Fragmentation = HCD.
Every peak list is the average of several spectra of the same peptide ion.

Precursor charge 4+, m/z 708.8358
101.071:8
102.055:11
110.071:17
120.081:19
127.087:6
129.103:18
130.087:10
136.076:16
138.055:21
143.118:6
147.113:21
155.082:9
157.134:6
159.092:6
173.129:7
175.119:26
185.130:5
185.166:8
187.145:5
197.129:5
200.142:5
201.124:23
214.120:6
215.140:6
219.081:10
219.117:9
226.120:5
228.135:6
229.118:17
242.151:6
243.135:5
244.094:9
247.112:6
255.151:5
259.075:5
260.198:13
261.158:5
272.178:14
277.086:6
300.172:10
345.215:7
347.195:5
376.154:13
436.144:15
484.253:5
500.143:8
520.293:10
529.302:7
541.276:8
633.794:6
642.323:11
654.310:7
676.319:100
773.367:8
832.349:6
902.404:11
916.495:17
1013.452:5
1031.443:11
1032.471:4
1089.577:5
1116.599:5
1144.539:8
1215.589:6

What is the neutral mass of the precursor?
Mass (neutral) 2831.314 Da, computed as (m/z − 1.00728) × 4.

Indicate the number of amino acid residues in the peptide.
25 residues in total.

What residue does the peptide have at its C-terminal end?
Lysine, written K.

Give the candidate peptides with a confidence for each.
VEM[Oxidation]VQIVRPEDSM[Oxidation]AALEEMTGHAEK (very strong, 99%)

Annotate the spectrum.
Q immonium = 101.07 | E immonium = 102.06 | H immonium = 110.07 | y1-H2O = 129.10 | y1-NH3 = 130.09 | y1 = 147.11 | a2 = 201.12 | b2 = 229.12 | y3 = 347.20 | b3 = 376.15 | y4 = 484.25 | y5 = 541.28 | y6 = 642.32 | y7 = 773.37 | y8 = 902.40 | y9-H2O = 1013.45 | y9 = 1031.44 | y10 = 1144.54 | y11 = 1215.59

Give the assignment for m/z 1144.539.
m/z 1144.539: y10, the last 10 residues (LEEMTGHAEK), charge 1+.

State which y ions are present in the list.
y1, y3, y4, y5, y6, y7, y8, y9, y10 and y11.

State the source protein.
Serine--tRNA ligase (serS, P0A8L1), residues 290 to 314.

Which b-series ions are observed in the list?
b2 and b3.